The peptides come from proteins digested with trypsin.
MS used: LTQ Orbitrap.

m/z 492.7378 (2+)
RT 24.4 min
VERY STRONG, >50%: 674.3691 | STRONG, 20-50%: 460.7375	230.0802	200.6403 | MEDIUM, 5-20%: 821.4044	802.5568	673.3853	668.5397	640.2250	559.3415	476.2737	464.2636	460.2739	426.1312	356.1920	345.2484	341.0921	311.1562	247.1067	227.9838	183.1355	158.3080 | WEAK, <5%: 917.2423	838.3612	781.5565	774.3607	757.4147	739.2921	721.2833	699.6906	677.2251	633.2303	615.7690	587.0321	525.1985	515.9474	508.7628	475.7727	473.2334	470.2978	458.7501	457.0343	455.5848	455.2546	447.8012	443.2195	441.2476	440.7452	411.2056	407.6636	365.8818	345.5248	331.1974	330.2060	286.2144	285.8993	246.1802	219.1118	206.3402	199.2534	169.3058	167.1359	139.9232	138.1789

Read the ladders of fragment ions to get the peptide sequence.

In neutral form, the 2+ precursor at m/z 492.7378 has a mass of 983.461 Da.

In the y series, reading runs from the C-terminus and begins at water plus a proton (19.018):
y2 246.1802: +227.1624 = a mass that would fit K + V
y3 345.2484: +99.0682 = V
y4 460.2739: +115.0255 = D
y5 559.3415: +99.0676 = V
y6 674.3691: +115.0276 = tentatively D
y7 821.4044: +147.0353 = M(+15.99)
Gap between the last y ion and the whole peptide (MH+): 163.06 = Y

b fragments, read from the N-terminus, starting with one proton (1.007):
b ion 426.1312: +425.1239 = residues not identified by this step
b ion 525.1985: +99.0673 = V
b ion 640.2250: +115.0265 = D
b ion 739.2921: +99.0671 = V
b ion 838.3612: +99.0691 = V
Taking water and the last b ion from MH+ leaves 128.10 = K

Together the steps give YM(+15.99)(115.0276 Da)VDVVK, with each open stretch written as its mass.

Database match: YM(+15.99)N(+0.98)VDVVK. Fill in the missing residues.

115.0276: N(+0.98), 115.027 by calculation
The peptide's calculated mass is 983.463 Da.

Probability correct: 99%
Ion assignments: 674.3691 = y6, 460.7375 = precursor-64^2, 821.4044 = y7, 460.2739 = y4, 559.3415 = y5, 345.2484 = y3, 640.2250 = b5, 426.1312 = b3, 247.1067 = b2-64, 739.2921 = b6, 838.3612 = b7, 246.1802 = y2, 411.2056 = y7^2, 525.1985 = b4, 774.3607 = b7-64, 721.2833 = b6-18